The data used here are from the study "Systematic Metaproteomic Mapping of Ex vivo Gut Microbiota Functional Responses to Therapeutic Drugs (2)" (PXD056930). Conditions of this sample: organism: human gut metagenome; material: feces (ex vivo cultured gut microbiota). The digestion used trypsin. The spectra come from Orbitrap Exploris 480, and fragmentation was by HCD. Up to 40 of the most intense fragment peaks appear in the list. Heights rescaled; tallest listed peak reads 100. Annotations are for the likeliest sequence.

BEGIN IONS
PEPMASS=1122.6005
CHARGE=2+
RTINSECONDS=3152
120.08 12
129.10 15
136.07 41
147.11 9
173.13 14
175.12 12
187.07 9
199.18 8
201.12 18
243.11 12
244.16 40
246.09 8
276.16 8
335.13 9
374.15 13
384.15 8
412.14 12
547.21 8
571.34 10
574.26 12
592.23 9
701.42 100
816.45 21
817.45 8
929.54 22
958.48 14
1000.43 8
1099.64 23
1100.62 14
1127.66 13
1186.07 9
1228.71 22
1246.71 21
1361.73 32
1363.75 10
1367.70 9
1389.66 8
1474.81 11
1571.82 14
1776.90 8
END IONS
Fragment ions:
mz,ion
147.11,y1+ +K
244.16,y2+ +P
571.34,y5+ +VID
1127.66,y11+
1228.71,y12+ +T
201.12,b2+ +TV
574.26,b5+ +MNQ
129.10,y1-H2O+
173.13,a2+
374.15,int. MNQ
Proposed sequence: TVMNQVDEVTGLSSLVVIDPK
Est. probability: 0.90
Molecular formula: C97H166N24O34S
Calculated monoisotopic mass: 2243.1719 Da
Termini: one end was not made by the enzyme
Order not shown by the fragments: T1-V2, M3-Q5, V6-V9, G11-V16, V17-D19